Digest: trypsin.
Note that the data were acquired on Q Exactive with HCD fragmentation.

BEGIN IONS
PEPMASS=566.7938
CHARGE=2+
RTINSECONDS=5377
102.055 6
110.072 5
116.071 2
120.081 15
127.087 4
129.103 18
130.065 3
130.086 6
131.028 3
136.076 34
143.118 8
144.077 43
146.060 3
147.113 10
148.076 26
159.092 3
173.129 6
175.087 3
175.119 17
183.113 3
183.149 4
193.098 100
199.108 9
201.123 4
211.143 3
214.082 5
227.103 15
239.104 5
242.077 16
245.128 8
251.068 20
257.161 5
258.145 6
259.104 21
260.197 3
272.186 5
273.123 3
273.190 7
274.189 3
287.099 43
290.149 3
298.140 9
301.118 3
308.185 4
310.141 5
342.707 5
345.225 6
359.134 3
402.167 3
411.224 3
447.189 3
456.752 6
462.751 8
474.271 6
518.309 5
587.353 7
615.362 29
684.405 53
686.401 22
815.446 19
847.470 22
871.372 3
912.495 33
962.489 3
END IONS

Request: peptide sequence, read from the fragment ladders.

For the precursor at m/z 566.7938 in charge state 2+, the neutral mass is 1131.573 Da.

y series, C-terminal residue first, counted from water plus a proton (19.018):
y1 175.119: +156.101 = R
y2 274.189: +99.070 = V
y4 518.309: +244.120 = a gap consistent with F + P, or L/I + M
y5 615.362: +97.053 = P
y6 686.401: +71.039 = A
y7 815.446: +129.045 = E
y8 912.495: +97.049 = P
The whole peptide (MH+) lies 220.09 above the last y ion, matching Y with the terminal +57.02

Together the steps give [Carbamidomethyl]-YPEAP(244.120 Da)VR, with each open stretch written as its mass.

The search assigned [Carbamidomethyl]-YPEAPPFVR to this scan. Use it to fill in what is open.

244.120 = PF (calculated 244.121)
Peptide mass: 1131.571 Da (calculated).

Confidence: 0.85
Explained peaks: immonium E = 102.055; immonium F = 120.081; immonium Y = 136.076; y1 = 175.119; a1 = 193.098; y2-NH3 = 257.161; y2 = 274.189; a2 = 290.149; PEA internal = 298.140; y5 2+ = 308.185; b3 = 447.189; y8 2+ = 456.752; y4 = 518.309; y5 = 615.362; y6 = 686.401; y7 = 815.446; y8 = 912.495